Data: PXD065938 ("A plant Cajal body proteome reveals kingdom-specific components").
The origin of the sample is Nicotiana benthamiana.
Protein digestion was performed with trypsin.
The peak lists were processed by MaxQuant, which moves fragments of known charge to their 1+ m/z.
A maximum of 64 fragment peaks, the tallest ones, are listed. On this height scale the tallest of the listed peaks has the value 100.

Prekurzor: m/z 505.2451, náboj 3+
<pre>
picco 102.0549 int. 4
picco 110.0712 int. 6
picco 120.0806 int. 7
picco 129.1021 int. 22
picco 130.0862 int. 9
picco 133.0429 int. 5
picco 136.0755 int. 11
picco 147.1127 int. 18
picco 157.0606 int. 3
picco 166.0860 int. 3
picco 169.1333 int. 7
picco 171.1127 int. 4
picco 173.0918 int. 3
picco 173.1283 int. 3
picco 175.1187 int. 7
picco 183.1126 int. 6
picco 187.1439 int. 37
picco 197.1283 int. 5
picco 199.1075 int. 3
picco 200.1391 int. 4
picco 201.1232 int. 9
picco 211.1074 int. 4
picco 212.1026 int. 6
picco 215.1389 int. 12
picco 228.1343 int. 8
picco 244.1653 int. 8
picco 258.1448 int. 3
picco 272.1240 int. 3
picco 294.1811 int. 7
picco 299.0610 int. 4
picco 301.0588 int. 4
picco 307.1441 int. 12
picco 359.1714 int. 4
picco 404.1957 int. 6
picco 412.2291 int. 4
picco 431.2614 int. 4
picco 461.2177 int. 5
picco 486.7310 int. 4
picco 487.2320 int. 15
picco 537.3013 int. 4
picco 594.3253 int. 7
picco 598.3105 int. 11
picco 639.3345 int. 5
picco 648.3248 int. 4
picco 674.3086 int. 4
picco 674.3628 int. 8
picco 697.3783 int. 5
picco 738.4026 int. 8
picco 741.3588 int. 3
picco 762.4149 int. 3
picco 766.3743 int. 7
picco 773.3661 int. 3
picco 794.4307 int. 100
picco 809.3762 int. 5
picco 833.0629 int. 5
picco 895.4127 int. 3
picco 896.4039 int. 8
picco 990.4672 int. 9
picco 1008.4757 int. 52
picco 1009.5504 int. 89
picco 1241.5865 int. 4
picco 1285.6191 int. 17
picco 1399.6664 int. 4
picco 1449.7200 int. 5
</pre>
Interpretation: SDEKVDVM(ox)YGNIK
ID confidence: 90%
Elemental formula: C64H104N16O24S
Precursor error: +0.3 ppm
Cleavages seen: 4 of 12
Precursor neutral mass: 1512.713 Da
Residues the ladder does not order: S1-V7, G10-I12
Identified fragments:
ion	m/z
y1+	147.11
y4+	431.26
y5+	594.33
y6+	741.36
b7+	773.37
y1-H2O+	129.10
y1-NH3+	130.09
E immonium	102.05
Y immonium	136.08